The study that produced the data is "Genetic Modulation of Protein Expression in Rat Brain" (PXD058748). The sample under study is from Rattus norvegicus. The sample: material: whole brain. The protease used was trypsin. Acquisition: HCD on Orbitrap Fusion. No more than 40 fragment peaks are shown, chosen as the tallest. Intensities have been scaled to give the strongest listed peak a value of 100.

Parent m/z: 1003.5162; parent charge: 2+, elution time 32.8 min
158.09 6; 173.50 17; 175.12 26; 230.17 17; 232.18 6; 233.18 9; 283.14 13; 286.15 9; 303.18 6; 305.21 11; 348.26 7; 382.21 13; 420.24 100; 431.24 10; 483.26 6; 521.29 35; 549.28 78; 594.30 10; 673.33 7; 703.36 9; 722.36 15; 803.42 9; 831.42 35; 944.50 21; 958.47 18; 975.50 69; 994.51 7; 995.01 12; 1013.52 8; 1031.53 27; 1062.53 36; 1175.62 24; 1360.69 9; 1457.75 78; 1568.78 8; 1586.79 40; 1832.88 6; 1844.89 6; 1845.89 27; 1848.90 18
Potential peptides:
1. [+304.2071]-DEPGQLSPGVQYQQR (0.99)
Chemical formula: C80[13C]7H137N23[15N]2O29 | Theoretical neutral mass: 2005.0190 Da | Explained intensity: 87% | Bonds covered: 12 of 14 | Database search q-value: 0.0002 | Precursor neutral mass: 2005.018 Da | Order not fixed by the main ion series: P8-V10
Peak labels: 175.12 [y1], 303.18 [y2], 431.24 [y3], 594.30 [y4], 722.36 [y5], 975.50 [y8], 1062.53 [y9], 1175.62 [y10], 1360.69 [y12], 1457.75 [y13], 1586.79 [y14], 420.24 [b1], 549.28 [b2], 703.36 [b4], 831.42 [b5], 944.50 [b6], 1031.53 [b7], 158.09 [y1-NH3], 286.15 [y2-NH3], 958.47 [y8-NH3], 1568.78 [y14-H2O], 1013.52 [b7-H2O], 521.29 [a2], 803.42 [a5], 994.51 [p-H2O++], 995.01 [p-NH3++], 283.14 [internal PGQ], 382.21 [internal PGVQ], 483.26 [internal PGQLS], 673.33 [internal PGVQYQ], 305.21 [tag ion]